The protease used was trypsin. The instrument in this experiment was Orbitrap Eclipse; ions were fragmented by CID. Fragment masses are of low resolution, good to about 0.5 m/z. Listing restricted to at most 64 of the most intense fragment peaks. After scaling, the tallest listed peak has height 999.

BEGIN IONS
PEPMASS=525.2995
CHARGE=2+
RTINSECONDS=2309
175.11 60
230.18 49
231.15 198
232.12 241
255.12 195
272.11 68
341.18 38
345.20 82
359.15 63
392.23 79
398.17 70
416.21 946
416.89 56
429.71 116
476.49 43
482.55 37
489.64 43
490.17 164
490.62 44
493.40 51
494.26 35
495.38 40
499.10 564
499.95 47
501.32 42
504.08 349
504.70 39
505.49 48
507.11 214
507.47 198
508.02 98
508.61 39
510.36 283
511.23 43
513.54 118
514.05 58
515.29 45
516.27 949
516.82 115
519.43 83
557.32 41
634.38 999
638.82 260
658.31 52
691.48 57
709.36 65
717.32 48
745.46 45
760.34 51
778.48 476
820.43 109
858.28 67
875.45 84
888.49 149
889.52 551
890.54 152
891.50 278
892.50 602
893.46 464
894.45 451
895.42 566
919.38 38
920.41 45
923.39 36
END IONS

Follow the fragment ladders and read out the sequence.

The precursor, m/z 525.2995 with charge state 2+, has neutral mass 1048.584 Da.

From a start of water plus a proton (19.018), the y ions read from the C-terminal end:
y1 175.11: +156.09 = R
y2 272.11: +97.00 = P
y3 359.15: +87.04 = S
y4 416.21: +57.06 = G
y6 658.31: +242.10 = a gap that could be E + L/I, or N + Q
Beyond the last y ion, up to the whole peptide (MH+): 391.28 = S with the terminal +304.21

Stepping through the b ions from the N-terminus, beginning from a proton (1.007):
b1 392.23: +391.22 = S with the terminal +304.21
b2 505.49: +113.26 = L/I
b3 634.38: +128.89 = E
b4 691.48: +57.10 = G
b5 778.48: +87.00 = S
b6 875.45: +96.97 = P
Step from the last b ion to MH+ less water: 156.13 = R

It matches [+304.2071]-SLEGSPR, which is 1048.584 Da by calculation. These steps cannot tell L from I.

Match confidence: confident, 99%
Identified fragments: 175.11 (y1+), 255.12 (y2-NH3+), 272.11 (y2+), 341.18 (y3-H2O+), 359.15 (y3+), 392.23 (b1+), 398.17 (y4-H2O+), 416.21 (y4+), 505.49 (b2+), 516.27 (prec-H2O++), 634.38 (b3+), 658.31 (y6+), 691.48 (b4+), 760.34 (b5-H2O+), 778.48 (b5+), 875.45 (b6+)